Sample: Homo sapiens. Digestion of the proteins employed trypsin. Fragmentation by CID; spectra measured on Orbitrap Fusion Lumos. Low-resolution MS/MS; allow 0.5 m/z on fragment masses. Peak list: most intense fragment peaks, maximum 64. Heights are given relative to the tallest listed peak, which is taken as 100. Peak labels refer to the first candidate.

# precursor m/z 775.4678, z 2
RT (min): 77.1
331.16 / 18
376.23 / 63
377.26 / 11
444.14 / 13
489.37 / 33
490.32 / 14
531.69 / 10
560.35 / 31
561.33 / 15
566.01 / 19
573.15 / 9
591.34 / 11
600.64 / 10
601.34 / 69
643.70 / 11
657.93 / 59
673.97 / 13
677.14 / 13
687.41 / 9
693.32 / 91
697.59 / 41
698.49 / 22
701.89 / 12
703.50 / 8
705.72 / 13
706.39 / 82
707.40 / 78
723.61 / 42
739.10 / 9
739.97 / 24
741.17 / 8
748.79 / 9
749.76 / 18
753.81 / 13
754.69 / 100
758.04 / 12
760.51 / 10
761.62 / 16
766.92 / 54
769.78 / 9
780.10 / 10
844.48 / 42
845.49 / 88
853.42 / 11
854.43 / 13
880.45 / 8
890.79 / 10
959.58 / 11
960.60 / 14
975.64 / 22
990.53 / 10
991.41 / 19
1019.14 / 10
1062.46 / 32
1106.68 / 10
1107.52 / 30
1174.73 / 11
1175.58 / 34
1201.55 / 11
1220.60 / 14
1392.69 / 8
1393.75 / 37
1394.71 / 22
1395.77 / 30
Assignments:
m/z 376.23: y1
m/z 489.37: y2
m/z 560.35: y3
m/z 697.59: y4
m/z 844.48: y5
m/z 959.58: y6
m/z 1106.68: y7
m/z 331.16: b1
m/z 444.14: b2
m/z 591.34: b3
m/z 706.39: b4
m/z 853.42: b5
m/z 990.53: b6
m/z 1174.73: b8
m/z 766.92: precursor-H2O^2+
m/z 377.26: y1 iso1
m/z 490.32: y2 iso1
m/z 561.33: y3 iso1
m/z 698.49: y4 iso1
ID: [TMT6plex]-TIFDFHAIK[TMT6plex] [0.99]
Chemical formula: C69[13C]8H118N14[15N]2O17
Theoretical neutral mass: 1548.9070 Da
Error: +9.1 ppm
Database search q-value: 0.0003
Protein: Phosphoglucomutase-like protein 5 (PGM5, Q15124)
Order not shown by the fragments: none